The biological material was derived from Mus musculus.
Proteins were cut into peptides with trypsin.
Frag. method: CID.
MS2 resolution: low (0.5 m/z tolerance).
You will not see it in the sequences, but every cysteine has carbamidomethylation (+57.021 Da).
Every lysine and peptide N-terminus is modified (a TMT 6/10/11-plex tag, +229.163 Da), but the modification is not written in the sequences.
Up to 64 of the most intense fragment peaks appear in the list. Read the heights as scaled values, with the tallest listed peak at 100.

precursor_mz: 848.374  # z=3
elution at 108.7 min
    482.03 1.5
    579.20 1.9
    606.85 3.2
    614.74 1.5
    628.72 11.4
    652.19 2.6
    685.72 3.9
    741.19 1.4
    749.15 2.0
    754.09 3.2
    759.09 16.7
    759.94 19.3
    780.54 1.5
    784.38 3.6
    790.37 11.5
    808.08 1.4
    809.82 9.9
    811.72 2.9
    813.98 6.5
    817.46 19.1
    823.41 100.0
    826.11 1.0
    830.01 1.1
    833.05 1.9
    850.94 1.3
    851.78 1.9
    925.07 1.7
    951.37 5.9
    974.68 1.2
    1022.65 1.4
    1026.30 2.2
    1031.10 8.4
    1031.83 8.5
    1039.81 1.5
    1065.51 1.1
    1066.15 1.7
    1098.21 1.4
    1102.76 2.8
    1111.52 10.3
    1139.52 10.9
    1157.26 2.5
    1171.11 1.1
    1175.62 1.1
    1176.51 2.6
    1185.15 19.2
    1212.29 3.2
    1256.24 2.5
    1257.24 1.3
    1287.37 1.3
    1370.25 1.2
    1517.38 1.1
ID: GFAFDCDDVNFTTDNLCFVG [0.90]
Molecular formula: C109[13C]4H160N25[15N]O37S2
Explained intensity: 28%
Backbone bonds with an ion: 9 of 19
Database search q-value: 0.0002
Protein's organism: Mus musculus
Measured neutral mass: 2542.100 Da
Cleavage: one end was not made by the enzyme
Residues whose order the peaks leave open: G1-F4, D5-D8, T13-L16, V19-G20
Marked peaks:
    482.03 1.5 ?
    579.20 1.9 ?
    606.85 3.2 ?
    614.74 1.5 ?
    628.72 11.4 b9^2
    652.19 2.6 b4
    685.72 3.9 b10^2
    741.19 1.4 ?
    749.15 2.0 ?
    754.09 3.2 ?
    759.09 16.7 b11^2
    759.94 19.3 ?
    780.54 1.5 ?
    784.38 3.6 ?
    790.37 11.5 ?
    808.08 1.4 ?
    809.82 9.9 b12^2
    811.72 2.9 ?
    813.98 6.5 ?
    817.46 19.1 ?
    823.41 100.0 ?
    826.11 1.0 ?
    830.01 1.1 ?
    833.05 1.9 ?
    850.94 1.3 ?
    851.78 1.9 ?
    925.07 1.7 ?
    951.37 5.9 ?
    974.68 1.2 ?
    1022.65 1.4 ?
    1026.30 2.2 y9
    1031.10 8.4 ?
    1031.83 8.5 b16^2
    1039.81 1.5 ?
    1065.51 1.1 ?
    1066.15 1.7 ?
    1098.21 1.4 ?
    1102.76 2.8 ?
    1111.52 10.3 b17^2
    1139.52 10.9 ?
    1157.26 2.5 b8
    1171.11 1.1 ?
    1175.62 1.1 ?
    1176.51 2.6 ?
    1185.15 19.2 b18^2
    1212.29 3.2 ?
    1256.24 2.5 b9
    1257.24 1.3 b9 13C
    1287.37 1.3 ?
    1370.25 1.2 ?
    1517.38 1.1 ?